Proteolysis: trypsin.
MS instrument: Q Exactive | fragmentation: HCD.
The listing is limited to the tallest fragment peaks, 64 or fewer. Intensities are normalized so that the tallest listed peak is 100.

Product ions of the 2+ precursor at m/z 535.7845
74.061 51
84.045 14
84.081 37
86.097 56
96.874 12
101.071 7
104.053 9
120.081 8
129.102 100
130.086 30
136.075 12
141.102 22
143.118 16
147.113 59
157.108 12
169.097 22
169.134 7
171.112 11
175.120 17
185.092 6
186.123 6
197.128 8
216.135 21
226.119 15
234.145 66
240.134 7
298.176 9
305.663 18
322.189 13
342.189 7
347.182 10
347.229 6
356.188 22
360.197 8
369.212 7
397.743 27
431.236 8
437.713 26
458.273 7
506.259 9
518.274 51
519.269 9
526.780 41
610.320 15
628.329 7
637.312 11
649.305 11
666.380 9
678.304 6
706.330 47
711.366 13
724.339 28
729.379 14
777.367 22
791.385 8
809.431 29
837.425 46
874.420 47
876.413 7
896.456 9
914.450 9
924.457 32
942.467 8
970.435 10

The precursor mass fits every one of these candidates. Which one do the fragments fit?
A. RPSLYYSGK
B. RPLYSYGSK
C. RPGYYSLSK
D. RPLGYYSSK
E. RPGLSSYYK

(C)

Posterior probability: 0.99
Ions assigned: y1 (147.113), y2 (234.145), y3 (347.229), b5 (637.312), b6 (724.339), b7 (837.425), b8 (924.457), y1-H2O (129.102), y1-NH3 (130.086), y2-H2O (216.135), y8-H2O (896.456), b6-H2O (706.330), a7 (809.431), precursor-H2O++ (526.780), imm(K-NH3) (84.081), imm(L/I) (86.097), imm(Y) (136.075)